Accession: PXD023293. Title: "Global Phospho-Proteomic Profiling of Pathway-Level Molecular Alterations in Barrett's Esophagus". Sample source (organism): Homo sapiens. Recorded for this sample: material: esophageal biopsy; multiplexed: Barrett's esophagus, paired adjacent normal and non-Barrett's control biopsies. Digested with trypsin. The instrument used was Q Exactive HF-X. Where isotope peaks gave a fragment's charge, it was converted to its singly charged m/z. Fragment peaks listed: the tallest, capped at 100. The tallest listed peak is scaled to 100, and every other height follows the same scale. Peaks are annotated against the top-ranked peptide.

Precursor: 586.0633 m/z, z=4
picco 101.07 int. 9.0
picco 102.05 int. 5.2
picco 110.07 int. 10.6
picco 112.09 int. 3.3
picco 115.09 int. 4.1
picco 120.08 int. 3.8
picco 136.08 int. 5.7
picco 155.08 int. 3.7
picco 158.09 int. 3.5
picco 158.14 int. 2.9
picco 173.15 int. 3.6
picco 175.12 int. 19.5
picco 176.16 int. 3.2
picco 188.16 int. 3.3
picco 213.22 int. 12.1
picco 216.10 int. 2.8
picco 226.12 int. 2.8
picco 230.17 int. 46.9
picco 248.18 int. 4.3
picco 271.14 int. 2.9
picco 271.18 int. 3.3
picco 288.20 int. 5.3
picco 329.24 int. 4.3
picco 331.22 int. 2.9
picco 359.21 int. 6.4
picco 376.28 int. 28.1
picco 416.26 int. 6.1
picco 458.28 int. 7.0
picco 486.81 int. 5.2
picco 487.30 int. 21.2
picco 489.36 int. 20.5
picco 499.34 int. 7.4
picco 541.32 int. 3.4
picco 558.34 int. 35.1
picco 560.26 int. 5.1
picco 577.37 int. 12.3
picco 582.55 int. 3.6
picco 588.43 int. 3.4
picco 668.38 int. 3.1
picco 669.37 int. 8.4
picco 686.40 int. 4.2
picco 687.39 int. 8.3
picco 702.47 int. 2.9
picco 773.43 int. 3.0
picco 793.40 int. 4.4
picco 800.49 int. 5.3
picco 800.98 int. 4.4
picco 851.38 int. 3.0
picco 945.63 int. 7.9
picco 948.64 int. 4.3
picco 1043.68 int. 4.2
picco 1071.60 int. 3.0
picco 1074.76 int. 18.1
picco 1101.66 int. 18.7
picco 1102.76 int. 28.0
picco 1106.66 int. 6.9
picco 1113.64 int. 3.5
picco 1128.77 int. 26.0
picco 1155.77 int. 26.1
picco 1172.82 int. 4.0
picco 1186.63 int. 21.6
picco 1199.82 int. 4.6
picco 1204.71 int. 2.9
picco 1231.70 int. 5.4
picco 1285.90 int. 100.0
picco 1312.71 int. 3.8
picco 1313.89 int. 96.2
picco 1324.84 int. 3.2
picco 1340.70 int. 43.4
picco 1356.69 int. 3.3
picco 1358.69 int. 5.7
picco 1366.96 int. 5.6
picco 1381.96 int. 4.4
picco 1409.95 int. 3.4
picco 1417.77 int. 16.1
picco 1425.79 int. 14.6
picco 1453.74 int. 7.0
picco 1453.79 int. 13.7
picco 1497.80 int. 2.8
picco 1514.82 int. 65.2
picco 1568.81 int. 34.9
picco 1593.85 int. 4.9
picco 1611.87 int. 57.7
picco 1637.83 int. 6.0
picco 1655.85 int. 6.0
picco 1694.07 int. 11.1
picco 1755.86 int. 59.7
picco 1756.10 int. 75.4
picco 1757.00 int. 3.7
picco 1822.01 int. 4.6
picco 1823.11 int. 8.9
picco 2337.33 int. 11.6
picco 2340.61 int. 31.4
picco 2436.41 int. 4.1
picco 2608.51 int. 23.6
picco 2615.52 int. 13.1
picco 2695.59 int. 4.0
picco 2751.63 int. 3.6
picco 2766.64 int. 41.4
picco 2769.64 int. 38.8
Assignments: 175.12 y1 +R | 288.20 y2 +L | 416.26 y3 +Q | 487.30 y4 +A | 558.34 y5 +A | 686.40 y6 +Q | 773.43 y7 +S | 359.21 b1 +[TMT6plex]-E | 458.28 b2 +V | 687.39 b4 +TQ | 1071.60 b7 +VER | 1186.63 b8 +D | 1340.70 b10 +PG | 1453.79 b11 +L | 1568.81 b12 +D | 1655.85 b13 +S | 158.09 y1-17 | 271.18 y2-17 | 541.32 b3-18 | 1637.83 b13-18 | 331.22 a1 | 1312.71 a10 | 1425.79 a11 | 101.07 imm(Q) | 102.05 imm(E) | 112.09 imm(R-17) | 230.17 tag ion
Putative peptide: [TMT6plex]-EVTQVERDPGLDSQAAQLR (secure, 99%)
Mods: a TMT 6/10/11-plex tag on the N-terminus
Molecular formula: C95[13C]4H166N29[15N]O35
Calculated mass: 2340.2236 Da
Precursor error: +0.2 ppm
Share of listed intensity explained: 24%
Bonds covered: 14 of 18
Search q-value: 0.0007
Protein: Envoplakin (EVPL, Q92817)
Protein's organism: Homo sapiens
Residues the ladder does not order: T3-Q4, V5-R7, P9-G10